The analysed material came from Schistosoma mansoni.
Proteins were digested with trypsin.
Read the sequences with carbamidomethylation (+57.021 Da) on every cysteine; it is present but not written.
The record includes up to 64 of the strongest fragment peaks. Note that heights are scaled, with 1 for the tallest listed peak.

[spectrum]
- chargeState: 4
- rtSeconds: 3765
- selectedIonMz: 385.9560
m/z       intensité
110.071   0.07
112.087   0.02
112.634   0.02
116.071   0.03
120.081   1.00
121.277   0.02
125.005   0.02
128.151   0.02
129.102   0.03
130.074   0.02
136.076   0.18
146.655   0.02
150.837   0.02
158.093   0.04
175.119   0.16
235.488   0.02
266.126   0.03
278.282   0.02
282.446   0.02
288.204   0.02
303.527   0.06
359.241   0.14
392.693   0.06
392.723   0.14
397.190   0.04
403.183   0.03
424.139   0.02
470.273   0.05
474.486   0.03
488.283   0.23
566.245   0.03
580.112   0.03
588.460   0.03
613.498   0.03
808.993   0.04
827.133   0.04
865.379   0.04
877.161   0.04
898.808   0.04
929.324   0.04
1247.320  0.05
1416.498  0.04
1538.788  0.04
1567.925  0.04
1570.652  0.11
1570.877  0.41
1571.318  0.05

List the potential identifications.
HQHYLNIFEALR, 99%

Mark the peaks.
imm H 110.071, imm R-NH3 112.087, imm F 120.081, imm Y 136.076, y1-NH3 158.093, y1 175.119, b2 266.126, y2 288.204, y3 359.241, b6++ 397.190, b3 403.183, y4-H2O 470.273, y4 488.283, b4 566.245

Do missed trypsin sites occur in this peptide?
Count: 0.

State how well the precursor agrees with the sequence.
Compared with the calculated m/z (385.9559), the error amounts to +0.2 ppm.